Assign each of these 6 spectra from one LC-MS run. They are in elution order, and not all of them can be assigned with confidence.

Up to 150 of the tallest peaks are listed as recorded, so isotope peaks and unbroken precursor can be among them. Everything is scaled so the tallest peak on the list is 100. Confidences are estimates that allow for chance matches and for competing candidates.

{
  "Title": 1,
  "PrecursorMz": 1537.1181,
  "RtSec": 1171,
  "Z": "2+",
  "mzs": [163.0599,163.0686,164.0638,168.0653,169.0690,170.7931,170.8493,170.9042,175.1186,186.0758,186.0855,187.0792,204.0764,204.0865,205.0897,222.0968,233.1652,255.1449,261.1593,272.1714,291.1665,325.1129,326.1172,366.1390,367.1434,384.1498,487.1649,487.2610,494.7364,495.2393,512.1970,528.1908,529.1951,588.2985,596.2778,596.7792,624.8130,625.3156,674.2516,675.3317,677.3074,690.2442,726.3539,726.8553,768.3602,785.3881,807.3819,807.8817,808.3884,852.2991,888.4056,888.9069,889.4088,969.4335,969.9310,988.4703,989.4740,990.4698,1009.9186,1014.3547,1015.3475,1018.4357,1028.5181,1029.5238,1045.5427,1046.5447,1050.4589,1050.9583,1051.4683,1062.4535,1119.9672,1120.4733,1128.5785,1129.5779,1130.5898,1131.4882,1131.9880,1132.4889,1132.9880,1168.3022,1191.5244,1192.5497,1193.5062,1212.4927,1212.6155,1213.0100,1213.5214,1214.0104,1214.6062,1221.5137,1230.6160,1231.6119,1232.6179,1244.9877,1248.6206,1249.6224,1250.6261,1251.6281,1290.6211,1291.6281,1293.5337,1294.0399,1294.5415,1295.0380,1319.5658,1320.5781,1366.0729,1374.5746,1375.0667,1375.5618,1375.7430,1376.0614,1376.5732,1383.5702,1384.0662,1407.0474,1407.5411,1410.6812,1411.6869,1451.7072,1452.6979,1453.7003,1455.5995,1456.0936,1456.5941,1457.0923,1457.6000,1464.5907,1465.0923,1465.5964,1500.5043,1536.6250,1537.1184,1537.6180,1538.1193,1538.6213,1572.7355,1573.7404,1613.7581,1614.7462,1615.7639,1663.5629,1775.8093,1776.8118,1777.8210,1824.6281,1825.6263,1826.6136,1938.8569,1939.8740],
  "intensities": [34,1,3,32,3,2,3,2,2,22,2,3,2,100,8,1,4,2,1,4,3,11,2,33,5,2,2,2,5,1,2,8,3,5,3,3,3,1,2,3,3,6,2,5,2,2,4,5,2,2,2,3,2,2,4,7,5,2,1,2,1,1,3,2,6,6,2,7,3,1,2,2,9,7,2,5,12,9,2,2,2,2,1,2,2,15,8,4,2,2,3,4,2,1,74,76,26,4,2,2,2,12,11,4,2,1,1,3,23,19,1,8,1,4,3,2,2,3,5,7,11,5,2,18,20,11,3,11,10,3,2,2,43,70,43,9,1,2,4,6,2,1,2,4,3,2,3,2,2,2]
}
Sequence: FLPSNGSAPR carrying about 2027 Da of N-glycan of unsettled composition, taking the precursor as the M+1 isotope peak
How sure: 90%
Peaks accounted for: ox HexNAc-2H2O = 168.0653; ox HexNAc-2H2O isotope = 169.0690; y1 = 175.1186; ox HexNAc-H2O = 186.0758; ox HexNAc-H2O isotope = 187.0792; ox HexNAc = 204.0865; ox HexNAc isotope = 205.0897; a2 = 233.1652; y2-NH3 = 255.1449; b2 = 261.1593; y2 = 272.1714; ox HexHexNAc = 366.1390; ox HexHexNAc isotope = 367.1434; y5 = 487.2610; ox Hex2HexNAc = 528.1908; ox Hex2HexNAc isotope = 529.1951; Y1++ = 624.8130; Y1++ isotope = 625.3156; Y2++ = 726.3539; y8-NH3 = 768.3602; y8 = 785.3881; Y3++ = 807.3819; Y3++ isotope = 807.8817; Y3++ 2nd isotope = 808.3884; Y4++ = 888.4056; Y4++ isotope = 888.9069; Y4++ 2nd isotope = 889.4088; Y5++ = 969.4335; Y5++ isotope = 969.9310; Y0 = 1045.5427; Y0 isotope = 1046.5447; Y1 = 1248.6206; Y1 isotope = 1249.6224; Y1 2nd isotope = 1250.6261; Y1 3rd isotope = 1251.6281; Y2 = 1451.7072; precursor++ = 1536.6250; Y3 = 1613.7581; Y4 = 1775.8093; Y4 isotope = 1776.8118; Y4 2nd isotope = 1777.8210

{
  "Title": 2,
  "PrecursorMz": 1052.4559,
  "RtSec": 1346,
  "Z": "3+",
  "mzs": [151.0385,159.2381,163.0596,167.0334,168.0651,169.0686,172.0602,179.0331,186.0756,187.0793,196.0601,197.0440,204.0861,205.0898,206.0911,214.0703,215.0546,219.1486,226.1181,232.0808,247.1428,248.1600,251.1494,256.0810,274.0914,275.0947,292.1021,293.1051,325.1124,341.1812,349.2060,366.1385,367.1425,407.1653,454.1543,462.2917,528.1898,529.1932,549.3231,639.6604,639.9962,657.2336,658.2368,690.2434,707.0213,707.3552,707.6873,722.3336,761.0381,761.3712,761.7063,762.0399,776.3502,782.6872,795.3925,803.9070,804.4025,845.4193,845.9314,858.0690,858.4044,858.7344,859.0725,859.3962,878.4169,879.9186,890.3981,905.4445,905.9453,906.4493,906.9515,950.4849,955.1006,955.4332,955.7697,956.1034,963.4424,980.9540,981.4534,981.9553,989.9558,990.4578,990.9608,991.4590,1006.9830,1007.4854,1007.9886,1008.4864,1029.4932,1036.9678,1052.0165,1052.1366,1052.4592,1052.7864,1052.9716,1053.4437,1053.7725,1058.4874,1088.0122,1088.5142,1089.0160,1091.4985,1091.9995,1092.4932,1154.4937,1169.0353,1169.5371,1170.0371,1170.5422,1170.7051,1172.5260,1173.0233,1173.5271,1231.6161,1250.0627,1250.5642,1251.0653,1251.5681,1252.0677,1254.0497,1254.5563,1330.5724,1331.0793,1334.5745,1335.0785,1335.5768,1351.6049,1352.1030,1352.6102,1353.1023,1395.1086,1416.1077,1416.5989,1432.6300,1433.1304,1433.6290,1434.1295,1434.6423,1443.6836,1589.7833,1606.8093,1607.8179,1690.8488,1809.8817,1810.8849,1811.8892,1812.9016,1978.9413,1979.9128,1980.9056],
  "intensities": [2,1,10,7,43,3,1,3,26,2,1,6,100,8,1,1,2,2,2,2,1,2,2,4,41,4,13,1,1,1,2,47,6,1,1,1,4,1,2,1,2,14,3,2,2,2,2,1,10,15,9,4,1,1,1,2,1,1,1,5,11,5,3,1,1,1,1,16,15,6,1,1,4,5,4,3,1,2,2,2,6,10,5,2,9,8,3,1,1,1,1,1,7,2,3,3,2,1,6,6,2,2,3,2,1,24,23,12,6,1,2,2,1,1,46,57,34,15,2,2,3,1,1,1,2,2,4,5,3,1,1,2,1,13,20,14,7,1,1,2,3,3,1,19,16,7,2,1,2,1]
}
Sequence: FVEGSHN(HexNAc3Hex4NeuAc1)STVSLTTK
How sure: 90%
Peaks accounted for: ox HexNAc-2H2O = 168.0651; ox HexNAc-2H2O isotope = 169.0686; ox HexNAc-H2O = 186.0756; ox HexNAc-H2O isotope = 187.0793; ox HexNAc = 204.0861; ox HexNAc isotope = 205.0898; ox HexNAc 2nd isotope = 206.0911; a2 = 219.1486; y2 = 248.1600; ox NeuAc-H2O = 274.0914; ox NeuAc-H2O isotope = 275.0947; ox NeuAc = 292.1021; ox NeuAc isotope = 293.1051; y3 = 349.2060; ox HexHexNAc = 366.1385; ox HexHexNAc isotope = 367.1425; y4 = 462.2917; ox Hex2HexNAc = 528.1898; ox Hex2HexNAc isotope = 529.1932; y5 = 549.3231; ox HexHexNAcNeuAc = 657.2336; ox HexHexNAcNeuAc isotope = 658.2368; b14-NH3++ = 722.3336; Y0++ = 803.9070; Y0++ isotope = 804.4025; Y1++ = 905.4445; Y1++ isotope = 905.9453; Y1++ 2nd isotope = 906.4493; Y1++ 3rd isotope = 906.9515; Y2++ = 1006.9830; Y2++ isotope = 1007.4854; Y2++ 2nd isotope = 1007.9886; Y2++ 3rd isotope = 1008.4864; precursor+++ = 1052.4592; precursor+++ isotope = 1052.7864; Y3++ = 1088.0122; Y3++ isotope = 1088.5142; Y3++ 2nd isotope = 1089.0160; Y4++ = 1169.0353; Y4++ isotope = 1169.5371; Y4++ 2nd isotope = 1170.0371; Y4++ 3rd isotope = 1170.5422; y12 = 1231.6161; Y5++ = 1250.0627; Y5++ isotope = 1250.5642; Y5++ 2nd isotope = 1251.0653; Y5++ 3rd isotope = 1251.5681; b14-NH3 = 1443.6836; Y0 = 1606.8093; Y0 isotope = 1607.8179; Y1 = 1809.8817; Y1 isotope = 1810.8849; Y1 2nd isotope = 1811.8892; Y1 3rd isotope = 1812.9016

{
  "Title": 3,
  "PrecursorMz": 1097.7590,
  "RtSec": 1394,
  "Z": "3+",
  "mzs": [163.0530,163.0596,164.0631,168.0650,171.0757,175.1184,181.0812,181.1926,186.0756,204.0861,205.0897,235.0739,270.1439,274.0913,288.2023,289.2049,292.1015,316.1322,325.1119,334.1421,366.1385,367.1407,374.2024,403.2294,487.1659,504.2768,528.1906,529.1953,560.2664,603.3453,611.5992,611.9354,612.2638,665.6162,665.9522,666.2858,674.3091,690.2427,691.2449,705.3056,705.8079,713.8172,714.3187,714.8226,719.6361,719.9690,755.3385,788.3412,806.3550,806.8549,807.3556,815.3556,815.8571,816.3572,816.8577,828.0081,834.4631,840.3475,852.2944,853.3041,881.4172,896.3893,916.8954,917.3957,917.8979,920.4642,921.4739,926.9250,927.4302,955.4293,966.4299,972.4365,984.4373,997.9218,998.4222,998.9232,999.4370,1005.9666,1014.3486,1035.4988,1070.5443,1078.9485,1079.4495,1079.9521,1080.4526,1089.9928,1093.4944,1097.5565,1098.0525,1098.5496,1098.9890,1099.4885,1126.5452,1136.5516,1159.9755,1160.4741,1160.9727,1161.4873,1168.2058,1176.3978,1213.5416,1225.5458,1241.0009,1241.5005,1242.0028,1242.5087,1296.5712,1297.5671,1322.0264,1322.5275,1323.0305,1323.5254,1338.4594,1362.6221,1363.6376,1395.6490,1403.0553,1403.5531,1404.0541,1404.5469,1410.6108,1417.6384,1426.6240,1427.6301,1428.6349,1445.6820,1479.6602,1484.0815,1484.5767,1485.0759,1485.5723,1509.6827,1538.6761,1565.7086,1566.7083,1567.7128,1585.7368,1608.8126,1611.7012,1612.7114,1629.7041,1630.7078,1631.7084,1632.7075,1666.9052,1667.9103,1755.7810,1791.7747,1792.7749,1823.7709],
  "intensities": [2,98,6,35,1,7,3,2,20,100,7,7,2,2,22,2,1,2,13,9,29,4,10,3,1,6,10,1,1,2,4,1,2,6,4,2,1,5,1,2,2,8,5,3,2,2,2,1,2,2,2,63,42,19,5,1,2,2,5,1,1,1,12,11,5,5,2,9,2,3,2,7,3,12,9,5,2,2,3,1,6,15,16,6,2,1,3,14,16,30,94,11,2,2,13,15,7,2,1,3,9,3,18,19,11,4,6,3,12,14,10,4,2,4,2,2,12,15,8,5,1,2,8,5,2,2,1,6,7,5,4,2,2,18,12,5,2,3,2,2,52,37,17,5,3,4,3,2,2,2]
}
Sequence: M(ox)SVC(cam)TDNVTDLR carrying about 1865 Da of N-glycan of unsettled composition
How sure: 90%
Peaks accounted for: ox HexNAc-2H2O = 168.0650; b2-CH4SO = 171.0757; y1 = 175.1184; ox HexNAc-H2O = 186.0756; ox HexNAc = 204.0861; ox HexNAc isotope = 205.0897; b2 = 235.0739; b3-CH4SO = 270.1439; y2 = 288.2023; y2 isotope = 289.2049; b3-H2O = 316.1322; b3 = 334.1421; ox HexHexNAc = 366.1385; ox HexHexNAc isotope = 367.1407; y3 = 403.2294; y4 = 504.2768; ox Hex2HexNAc = 528.1906; ox Hex2HexNAc isotope = 529.1953; y5 = 603.3453; Y2+++ = 611.5992; Y2+++ isotope = 611.9354; Y3+++ = 665.6162; Y3+++ isotope = 665.9522; Y3+++ 2nd isotope = 666.2858; Y0++ = 713.8172; Y0++ isotope = 714.3187; Y0++ 2nd isotope = 714.8226; Y4+++ = 719.6361; Y4+++ isotope = 719.9690; Y1++ = 815.3556; Y1++ isotope = 815.8571; Y1++ 2nd isotope = 816.3572; Y1++ 3rd isotope = 816.8577; Y2++ = 916.8954; Y2++ isotope = 917.3957; Y2++ 2nd isotope = 917.8979; Y3++ = 997.9218; Y3++ isotope = 998.4222; Y3++ 2nd isotope = 998.9232; Y4++ = 1078.9485; Y4++ isotope = 1079.4495; Y4++ 2nd isotope = 1079.9521; Y4++ 3rd isotope = 1080.4526; y9 = 1093.4944; Y5++ = 1159.9755; Y5++ isotope = 1160.4741; Y5++ 2nd isotope = 1160.9727; Y0 = 1426.6240; Y0 isotope = 1427.6301; Y0 2nd isotope = 1428.6349; Y1 = 1629.7041; Y1 isotope = 1630.7078; Y1 2nd isotope = 1631.7084; Y1 3rd isotope = 1632.7075

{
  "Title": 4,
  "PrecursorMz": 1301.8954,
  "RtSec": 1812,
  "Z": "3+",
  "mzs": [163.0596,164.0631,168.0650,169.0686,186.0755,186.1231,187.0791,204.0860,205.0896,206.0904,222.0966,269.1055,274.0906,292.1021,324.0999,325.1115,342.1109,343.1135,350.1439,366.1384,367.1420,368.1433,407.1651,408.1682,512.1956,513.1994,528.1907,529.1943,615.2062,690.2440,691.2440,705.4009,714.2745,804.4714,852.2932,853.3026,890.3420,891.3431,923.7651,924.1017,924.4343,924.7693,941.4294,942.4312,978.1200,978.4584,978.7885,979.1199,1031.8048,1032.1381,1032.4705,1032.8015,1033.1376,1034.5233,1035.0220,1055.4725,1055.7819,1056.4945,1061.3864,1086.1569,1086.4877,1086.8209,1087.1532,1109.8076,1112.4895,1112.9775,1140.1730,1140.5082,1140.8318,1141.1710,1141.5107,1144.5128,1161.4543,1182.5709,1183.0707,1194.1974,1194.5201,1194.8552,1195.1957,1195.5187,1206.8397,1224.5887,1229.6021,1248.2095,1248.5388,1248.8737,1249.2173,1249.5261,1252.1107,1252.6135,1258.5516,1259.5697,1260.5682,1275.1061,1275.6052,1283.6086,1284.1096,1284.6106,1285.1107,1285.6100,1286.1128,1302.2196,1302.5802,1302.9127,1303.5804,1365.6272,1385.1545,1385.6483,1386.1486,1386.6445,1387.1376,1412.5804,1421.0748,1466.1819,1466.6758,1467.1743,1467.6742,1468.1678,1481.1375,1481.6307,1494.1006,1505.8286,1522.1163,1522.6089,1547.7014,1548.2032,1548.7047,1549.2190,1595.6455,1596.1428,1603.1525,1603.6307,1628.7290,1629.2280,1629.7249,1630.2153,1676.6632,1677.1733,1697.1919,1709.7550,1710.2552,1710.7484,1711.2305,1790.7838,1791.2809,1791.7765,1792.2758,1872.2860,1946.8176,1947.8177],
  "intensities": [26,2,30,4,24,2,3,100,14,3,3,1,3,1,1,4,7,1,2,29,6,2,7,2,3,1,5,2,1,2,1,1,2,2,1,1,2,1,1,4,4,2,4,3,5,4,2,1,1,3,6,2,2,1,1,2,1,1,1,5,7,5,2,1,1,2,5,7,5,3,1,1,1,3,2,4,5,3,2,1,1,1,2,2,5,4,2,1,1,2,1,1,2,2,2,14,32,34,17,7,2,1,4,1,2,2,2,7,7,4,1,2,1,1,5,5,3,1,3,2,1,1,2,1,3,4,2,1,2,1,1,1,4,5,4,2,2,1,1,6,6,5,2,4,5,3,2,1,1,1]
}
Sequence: LAGKPTHVNVSVVM(ox)AEVDGTC(cam)Y with an N-glycan of about 1541 Da, composition not settled
How sure: 90%
Peaks accounted for: ox HexNAc-2H2O = 168.0650; ox HexNAc-2H2O isotope = 169.0686; ox HexNAc-H2O = 186.0755; int. GK = 186.1231; ox HexNAc-H2O isotope = 187.0791; ox HexNAc = 204.0860; ox HexNAc isotope = 205.0896; ox HexNAc 2nd isotope = 206.0904; y2-H2O = 324.0999; y2 = 342.1109; y2 isotope = 343.1135; ox HexHexNAc = 366.1384; ox HexHexNAc isotope = 367.1420; ox HexHexNAc 2nd isotope = 368.1433; ox Hex2HexNAc = 528.1907; ox Hex2HexNAc isotope = 529.1943; y5 = 615.2062; y6 = 714.2745; b8 = 804.4714; Y4+++ = 1031.8048; Y4+++ isotope = 1032.1381; Y4+++ 2nd isotope = 1032.4705; Y4+++ 3rd isotope = 1032.8015; y9 = 1061.3864; Y1++ = 1283.6086; Y1++ isotope = 1284.1096; Y1++ 2nd isotope = 1284.6106; Y1++ 3rd isotope = 1285.1107; Y2++ = 1385.1545; Y2++ isotope = 1385.6483; Y2++ 2nd isotope = 1386.1486; Y2++ 3rd isotope = 1386.6445

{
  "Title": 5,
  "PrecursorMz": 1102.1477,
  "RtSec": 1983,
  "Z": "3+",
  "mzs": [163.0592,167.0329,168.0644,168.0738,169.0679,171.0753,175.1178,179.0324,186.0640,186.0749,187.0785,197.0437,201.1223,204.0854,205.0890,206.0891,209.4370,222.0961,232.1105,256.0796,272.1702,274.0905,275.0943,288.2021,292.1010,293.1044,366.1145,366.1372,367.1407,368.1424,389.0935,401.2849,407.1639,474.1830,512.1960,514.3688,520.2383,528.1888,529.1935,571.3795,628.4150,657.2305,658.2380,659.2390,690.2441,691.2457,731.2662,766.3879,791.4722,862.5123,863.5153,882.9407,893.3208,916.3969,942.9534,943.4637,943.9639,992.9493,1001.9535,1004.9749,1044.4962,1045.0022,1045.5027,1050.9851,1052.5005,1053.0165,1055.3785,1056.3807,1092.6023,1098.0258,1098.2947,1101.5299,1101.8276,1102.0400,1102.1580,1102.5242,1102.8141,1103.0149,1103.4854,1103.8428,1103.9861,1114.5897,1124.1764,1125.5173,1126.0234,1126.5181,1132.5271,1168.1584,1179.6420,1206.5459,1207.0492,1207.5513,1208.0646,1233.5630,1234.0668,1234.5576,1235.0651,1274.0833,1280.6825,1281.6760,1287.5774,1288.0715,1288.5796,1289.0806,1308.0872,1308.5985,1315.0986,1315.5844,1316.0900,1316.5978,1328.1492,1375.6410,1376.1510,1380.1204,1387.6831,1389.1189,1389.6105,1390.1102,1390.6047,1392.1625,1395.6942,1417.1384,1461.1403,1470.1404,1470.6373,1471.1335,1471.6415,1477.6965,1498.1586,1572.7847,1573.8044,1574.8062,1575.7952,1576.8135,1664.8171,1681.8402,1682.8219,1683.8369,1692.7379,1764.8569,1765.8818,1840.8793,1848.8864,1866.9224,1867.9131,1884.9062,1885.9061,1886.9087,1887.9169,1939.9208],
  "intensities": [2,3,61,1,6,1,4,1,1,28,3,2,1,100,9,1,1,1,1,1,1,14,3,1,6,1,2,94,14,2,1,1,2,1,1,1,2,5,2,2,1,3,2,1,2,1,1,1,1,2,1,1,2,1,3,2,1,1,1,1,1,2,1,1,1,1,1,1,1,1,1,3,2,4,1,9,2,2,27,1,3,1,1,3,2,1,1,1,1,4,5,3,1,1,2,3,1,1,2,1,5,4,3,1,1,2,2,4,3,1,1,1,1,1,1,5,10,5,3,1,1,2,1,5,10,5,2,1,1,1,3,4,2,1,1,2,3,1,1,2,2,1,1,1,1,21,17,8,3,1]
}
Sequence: TANDTSTEAYNLLLR carrying about 1623 Da of N-glycan of unsettled composition
How sure: 90%
Peaks accounted for: ox HexNAc-2H2O = 168.0644; ox HexNAc-2H2O isotope = 169.0679; y1 = 175.1178; ox HexNAc-H2O = 186.0749; ox HexNAc-H2O isotope = 187.0785; ox HexNAc = 204.0854; ox HexNAc isotope = 205.0890; ox HexHexNAc = 366.1372; ox HexHexNAc isotope = 367.1407; ox HexHexNAc 2nd isotope = 368.1424; y3 = 401.2849; ox Hex2HexNAc = 528.1888; ox Hex2HexNAc isotope = 529.1935; y6 = 791.4722; y7 = 862.5123; y7 isotope = 863.5153; Y1++ = 942.9534; Y2++ = 1044.4962; Y2++ isotope = 1045.0022; Y2++ 2nd isotope = 1045.5027; y9 = 1092.6023; Y3++ = 1125.5173; Y3++ isotope = 1126.0234; Y3++ 2nd isotope = 1126.5181; y10 = 1179.6420; Y4++ = 1206.5459; Y4++ isotope = 1207.0492; Y4++ 2nd isotope = 1207.5513; y11 = 1280.6825; y11 isotope = 1281.6760; Y5++ = 1287.5774; Y5++ isotope = 1288.0715; Y5++ 2nd isotope = 1288.5796; Y5++ 3rd isotope = 1289.0806; y12 = 1395.6942; Y0 = 1681.8402; Y1 = 1884.9062; Y1 isotope = 1885.9061; Y1 2nd isotope = 1886.9087; Y1 3rd isotope = 1887.9169

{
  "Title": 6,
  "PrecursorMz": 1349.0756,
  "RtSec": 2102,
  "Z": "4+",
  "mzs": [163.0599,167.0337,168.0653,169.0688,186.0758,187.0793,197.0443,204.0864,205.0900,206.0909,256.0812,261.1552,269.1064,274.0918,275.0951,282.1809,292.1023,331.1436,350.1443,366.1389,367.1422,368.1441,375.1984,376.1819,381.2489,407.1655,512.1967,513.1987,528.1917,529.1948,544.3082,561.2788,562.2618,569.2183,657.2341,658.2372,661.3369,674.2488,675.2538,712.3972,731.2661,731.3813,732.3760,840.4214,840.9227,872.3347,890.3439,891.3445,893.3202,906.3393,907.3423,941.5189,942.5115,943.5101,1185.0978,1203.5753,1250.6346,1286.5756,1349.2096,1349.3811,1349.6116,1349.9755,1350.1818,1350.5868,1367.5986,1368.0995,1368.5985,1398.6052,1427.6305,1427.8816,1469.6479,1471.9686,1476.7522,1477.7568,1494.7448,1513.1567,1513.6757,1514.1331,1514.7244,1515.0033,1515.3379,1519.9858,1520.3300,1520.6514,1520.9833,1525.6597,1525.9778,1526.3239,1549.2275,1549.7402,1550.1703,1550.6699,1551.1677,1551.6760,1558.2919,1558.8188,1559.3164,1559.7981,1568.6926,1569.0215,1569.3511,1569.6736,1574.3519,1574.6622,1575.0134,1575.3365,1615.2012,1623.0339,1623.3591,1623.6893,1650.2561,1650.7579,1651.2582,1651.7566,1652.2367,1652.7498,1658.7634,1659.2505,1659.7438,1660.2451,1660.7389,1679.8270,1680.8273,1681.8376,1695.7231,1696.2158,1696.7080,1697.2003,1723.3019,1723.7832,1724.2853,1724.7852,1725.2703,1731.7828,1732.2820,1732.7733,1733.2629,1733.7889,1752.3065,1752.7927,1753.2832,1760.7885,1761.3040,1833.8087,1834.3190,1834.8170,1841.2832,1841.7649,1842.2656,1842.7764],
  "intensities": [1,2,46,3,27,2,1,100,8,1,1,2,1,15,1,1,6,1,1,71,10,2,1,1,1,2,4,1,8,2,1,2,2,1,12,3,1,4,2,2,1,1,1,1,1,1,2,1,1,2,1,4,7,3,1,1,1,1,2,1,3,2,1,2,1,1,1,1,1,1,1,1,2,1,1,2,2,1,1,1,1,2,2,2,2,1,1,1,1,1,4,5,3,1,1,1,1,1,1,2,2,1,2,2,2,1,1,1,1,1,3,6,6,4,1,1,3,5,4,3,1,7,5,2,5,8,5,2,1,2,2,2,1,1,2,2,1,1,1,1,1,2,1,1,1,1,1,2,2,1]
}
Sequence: no confident match

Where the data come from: Protease for the digest: trypsin. How were the ions fragmented? By HCD.